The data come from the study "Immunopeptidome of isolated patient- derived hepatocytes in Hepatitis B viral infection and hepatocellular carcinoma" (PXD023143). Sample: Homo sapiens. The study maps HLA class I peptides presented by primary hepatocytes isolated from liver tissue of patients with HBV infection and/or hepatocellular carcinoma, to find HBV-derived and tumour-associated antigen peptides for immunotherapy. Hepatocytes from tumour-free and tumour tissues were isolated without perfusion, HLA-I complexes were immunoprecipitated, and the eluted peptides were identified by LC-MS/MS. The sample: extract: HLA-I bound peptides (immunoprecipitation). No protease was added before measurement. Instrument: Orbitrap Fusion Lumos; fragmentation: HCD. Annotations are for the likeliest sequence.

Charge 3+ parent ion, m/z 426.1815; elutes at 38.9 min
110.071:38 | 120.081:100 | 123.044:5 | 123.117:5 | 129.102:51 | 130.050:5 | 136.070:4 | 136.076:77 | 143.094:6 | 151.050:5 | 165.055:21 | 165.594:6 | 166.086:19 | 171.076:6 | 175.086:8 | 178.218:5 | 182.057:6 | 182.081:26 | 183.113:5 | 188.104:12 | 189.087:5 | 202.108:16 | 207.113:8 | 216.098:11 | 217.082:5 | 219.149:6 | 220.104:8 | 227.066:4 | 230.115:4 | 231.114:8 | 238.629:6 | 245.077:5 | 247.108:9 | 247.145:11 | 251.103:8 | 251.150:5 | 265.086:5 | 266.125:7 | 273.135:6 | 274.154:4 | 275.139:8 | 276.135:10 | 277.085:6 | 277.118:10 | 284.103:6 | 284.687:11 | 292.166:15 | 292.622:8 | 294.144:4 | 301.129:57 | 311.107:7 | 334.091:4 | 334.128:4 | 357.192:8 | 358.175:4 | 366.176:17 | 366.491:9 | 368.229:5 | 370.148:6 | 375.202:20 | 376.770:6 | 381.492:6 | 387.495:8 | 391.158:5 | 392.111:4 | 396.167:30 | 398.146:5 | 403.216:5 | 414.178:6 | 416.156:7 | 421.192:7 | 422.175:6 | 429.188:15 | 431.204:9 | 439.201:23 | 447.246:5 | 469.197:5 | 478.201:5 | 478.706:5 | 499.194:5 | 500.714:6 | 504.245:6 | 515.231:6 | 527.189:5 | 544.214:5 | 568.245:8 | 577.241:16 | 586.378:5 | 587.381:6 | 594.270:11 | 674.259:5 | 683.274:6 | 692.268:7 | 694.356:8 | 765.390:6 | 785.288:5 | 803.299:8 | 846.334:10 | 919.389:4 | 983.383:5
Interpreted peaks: 166.086 [y1 +F]; 294.144 [y2 +Q]; 431.204 [y3 +H]; 594.270 [y4 +Y]; 292.166 [b2 +KY]; 439.201 [b3 +M(+15.99)]; 220.104 [b3^2]; 568.245 [b4 +E]; 683.274 [b5 +D]; 846.334 [b6 +Y]; 276.135 [y2-H2O]; 277.118 [y2-NH3]; 414.178 [y3-NH3]; 577.241 [y4-NH3]; 692.268 [y5-NH3]; 274.154 [b2-H2O]; 275.139 [b2-NH3]; 375.202 [b3-CH4SO]; 421.192 [b3-H2O]; 422.175 [b3-NH3]; 504.245 [b4-CH4SO]; 919.389 [b7-CH4SO]; 392.111 [internal M(+15.99)ED]; 416.156 [internal DYH]; 429.188 [internal YHQ]; 544.214 [internal DYHQ]; 110.071 [immonium H]; 120.081 [immonium F]; 136.076 [immonium Y]
Rank 1: KYM(+15.99)EDYHQF (99%)
Share of listed intensity explained: 43% | Cleavages seen: 7 of 8 | Protein match: Periplakin (PPL, O60437) | Taxon: Homo sapiens